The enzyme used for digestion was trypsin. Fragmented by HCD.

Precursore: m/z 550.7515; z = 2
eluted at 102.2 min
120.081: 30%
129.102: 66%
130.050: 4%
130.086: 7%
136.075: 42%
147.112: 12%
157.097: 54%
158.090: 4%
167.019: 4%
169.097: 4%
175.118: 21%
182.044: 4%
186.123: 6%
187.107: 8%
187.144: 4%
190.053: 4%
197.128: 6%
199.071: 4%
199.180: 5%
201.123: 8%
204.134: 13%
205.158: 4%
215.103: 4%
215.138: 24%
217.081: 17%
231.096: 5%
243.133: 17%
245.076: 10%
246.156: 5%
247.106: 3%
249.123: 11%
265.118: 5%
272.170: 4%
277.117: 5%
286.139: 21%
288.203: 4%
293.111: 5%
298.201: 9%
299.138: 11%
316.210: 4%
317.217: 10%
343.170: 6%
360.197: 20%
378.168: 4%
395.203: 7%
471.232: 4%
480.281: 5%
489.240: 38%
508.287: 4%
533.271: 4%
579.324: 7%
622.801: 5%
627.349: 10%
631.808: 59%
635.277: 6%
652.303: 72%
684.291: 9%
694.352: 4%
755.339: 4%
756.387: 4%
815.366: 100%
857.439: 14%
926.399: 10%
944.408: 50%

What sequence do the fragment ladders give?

Precursor m/z 550.7515, charge 2+, neutral mass 1099.488 Da.

y ladder from the C-terminus, baseline water + proton = 19.018:
y1 175.118: +156.100 = R
y2 246.156: +71.038 = A
y3 360.197: +114.041 = N
y4 489.240: +129.043 = E
y5 652.303: +163.063 = Y
y6 815.366: +163.063 = Y
y7 944.408: +129.042 = E
Difference between MH+ and the last y ion: 156.09 = a gap that could be R, or G + V

Reading the b ions from the N-terminus, with a proton (1.007) as the start:
b(n) 157.097: +156.090 = a gap that could be R, or G + V
b(n) 286.139: +129.042 = E

Result: (156.090 Da)EYYENAR, incomplete where a mass is shown.

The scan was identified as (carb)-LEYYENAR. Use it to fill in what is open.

(carb)-L accounts for the 156.090 gap (calc. 156.090).
Peptide mass: 1099.493 Da (calculated).

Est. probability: 99%
Fragment assignments: 129.102 (a1), 136.075 (imm Y), 157.097 (b1), 158.090 (y1-NH3), 175.118 (y1), 246.156 (y2), 265.118 (internal EY-CO), 286.139 (b2), 293.111 (internal EY), 343.170 (y3-NH3), 360.197 (y3), 471.232 (y4-H2O), 489.240 (y4), 635.277 (y5-NH3), 652.303 (y5), 815.366 (y6), 944.408 (y7)